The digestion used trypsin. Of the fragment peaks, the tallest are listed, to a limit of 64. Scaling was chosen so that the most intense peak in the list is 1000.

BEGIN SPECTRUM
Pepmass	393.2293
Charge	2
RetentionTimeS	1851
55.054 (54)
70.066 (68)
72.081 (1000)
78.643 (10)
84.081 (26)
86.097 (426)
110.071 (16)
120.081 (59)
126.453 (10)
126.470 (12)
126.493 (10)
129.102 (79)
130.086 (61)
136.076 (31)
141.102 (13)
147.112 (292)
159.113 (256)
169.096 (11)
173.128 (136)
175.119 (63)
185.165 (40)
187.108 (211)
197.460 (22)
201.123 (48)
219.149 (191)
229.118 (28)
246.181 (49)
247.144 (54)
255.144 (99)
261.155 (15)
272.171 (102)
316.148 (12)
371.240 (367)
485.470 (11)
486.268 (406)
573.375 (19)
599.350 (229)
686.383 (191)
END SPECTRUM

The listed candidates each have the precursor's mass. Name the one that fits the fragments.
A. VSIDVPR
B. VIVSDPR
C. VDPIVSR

A, namely VSIDVPR. Matches (b and y ions) = 7 for A, 3 for B and 2 for C.

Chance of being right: 99%
Explained peaks: 72.08 is immonium V, 86.10 is immonium L/I, 486.27 is y4, 371.24 is y3, 159.11 is a2, 599.35 is y5, 187.11 is b2, 686.38 is y6, 173.13 is SI-CO internal, 272.17 is y2, 255.14 is y2-NH3, 70.07 is immonium P, 175.12 is y1, 201.12 is SI internal, 229.12 is ID internal, 316.15 is SID internal, 169.10 is b2-H2O